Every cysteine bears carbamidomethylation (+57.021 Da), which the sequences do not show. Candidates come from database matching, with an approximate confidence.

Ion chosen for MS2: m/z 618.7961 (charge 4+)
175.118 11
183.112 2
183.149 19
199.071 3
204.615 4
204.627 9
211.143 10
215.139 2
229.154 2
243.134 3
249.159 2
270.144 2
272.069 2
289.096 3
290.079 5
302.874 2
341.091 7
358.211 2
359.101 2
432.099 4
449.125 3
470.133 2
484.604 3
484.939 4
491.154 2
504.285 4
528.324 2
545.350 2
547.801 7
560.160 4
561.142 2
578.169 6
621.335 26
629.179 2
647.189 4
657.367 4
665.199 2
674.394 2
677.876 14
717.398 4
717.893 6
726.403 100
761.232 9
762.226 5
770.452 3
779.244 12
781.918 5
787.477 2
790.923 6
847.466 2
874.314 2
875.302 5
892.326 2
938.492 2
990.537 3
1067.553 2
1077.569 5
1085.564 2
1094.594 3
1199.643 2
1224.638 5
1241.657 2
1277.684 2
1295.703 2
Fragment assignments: [(175.118, "y1 +R"), (545.350, "y4 +TLR"), (674.394, "y5 +E"), (787.477, "y6 +I"), (504.285, "y8²⁺ +GY"), (1094.594, "y9 +S"), (547.801, "y9²⁺"), (1241.657, "y10 +F"), (621.335, "y10²⁺"), (677.876, "y11²⁺ +L"), (726.403, "y12²⁺ +P"), (484.604, "y12³⁺"), (790.923, "y13²⁺ +E"), (847.466, "y14²⁺ +L"), (289.096, "b2 +QC"), (449.125, "b3 +C"), (578.169, "b4 +E"), (665.199, "b5 +S"), (779.244, "b6 +N"), (892.326, "b7 +L"), (528.324, "y4-NH3"), (657.367, "y5-NH3"), (770.452, "y6-NH3"), (990.537, "y8-NH3"), (1077.569, "y9-NH3"), (1224.638, "y10-NH3"), (717.398, "y12-H2O²⁺"), (717.893, "y12-NH3²⁺"), (781.918, "y13-H2O²⁺"), (272.069, "b2-NH3"), (432.099, "b3-NH3"), (560.160, "b4-H2O"), (561.142, "b4-NH3"), (647.189, "b5-H2O"), (761.232, "b6-H2O"), (874.314, "b7-H2O"), (875.302, "b7-NH3"), (183.149, "int PL-CO"), (211.143, "int PL"), (215.139, "int TL"), (243.134, "int LE"), (290.079, "int CE"), (358.211, "int PLF"), (491.154, "int CESN"), (484.939, "y12³⁺ M+1")]
Hits:
1. QCCESNLEPLFSGYIETLRR [high]
Molecular formula: C105H166N30O35S2 | Backbone bonds with an ion: 15 of 19 | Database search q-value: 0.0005 | Order taken from the database: Q1-C2, G13-Y14, T17-R19

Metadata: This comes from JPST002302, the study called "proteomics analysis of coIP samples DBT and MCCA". Organism(s): Mus musculus. Recorded for this sample: treatment: anti-MCCA antibody pull-down. Cleavage enzyme: trypsin. For these measurements the instrument was Q Exactive and fragmentation was done by HCD.